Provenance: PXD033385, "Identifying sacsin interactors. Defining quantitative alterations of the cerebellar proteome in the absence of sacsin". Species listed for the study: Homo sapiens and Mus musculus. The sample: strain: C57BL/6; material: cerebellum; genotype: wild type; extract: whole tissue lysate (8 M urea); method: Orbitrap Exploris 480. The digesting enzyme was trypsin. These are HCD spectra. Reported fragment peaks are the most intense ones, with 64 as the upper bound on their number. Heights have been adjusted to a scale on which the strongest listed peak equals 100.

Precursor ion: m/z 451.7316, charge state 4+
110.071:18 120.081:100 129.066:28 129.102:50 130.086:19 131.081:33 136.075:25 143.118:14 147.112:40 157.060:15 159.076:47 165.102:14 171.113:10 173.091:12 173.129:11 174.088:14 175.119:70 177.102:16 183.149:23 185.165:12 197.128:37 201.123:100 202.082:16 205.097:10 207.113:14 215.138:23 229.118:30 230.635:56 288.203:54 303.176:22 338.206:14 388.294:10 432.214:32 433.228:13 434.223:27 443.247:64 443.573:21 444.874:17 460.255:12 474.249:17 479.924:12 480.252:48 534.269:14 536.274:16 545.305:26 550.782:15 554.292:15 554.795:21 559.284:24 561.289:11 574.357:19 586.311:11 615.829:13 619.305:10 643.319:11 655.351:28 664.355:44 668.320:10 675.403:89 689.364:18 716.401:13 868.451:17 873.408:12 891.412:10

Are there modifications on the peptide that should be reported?
No modification to report.

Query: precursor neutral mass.
1802.897 Da, which is the difference m/z − 1.00728 multiplied by 4.

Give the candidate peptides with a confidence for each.
NSFQPISALRDDERR (near certain, 99%)

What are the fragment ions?
120.081 = F immonium, 174.088 = a2, 175.119 = y1, 202.082 = b2, 230.635 = y3++, 443.247 = y11+++, 460.255 = y3, 480.252 = y7++, 550.782 = y9-NH3++, 559.284 = y9++, 615.829 = y10++, 655.351 = y11-H2O++, 664.355 = y11++

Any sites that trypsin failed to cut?
Missed sites: 2, after R10 and R14.

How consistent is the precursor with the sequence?
m/z (calc) = 451.7329; error = -2.8 ppm.

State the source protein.
RNA-binding protein 10 (Rbm10, Q99KG3, Mus musculus), residues 671 to 685.

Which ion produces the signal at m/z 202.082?
The ion at m/z 202.082 is b2, corresponding to the first 2 residues (NS), charge 1+.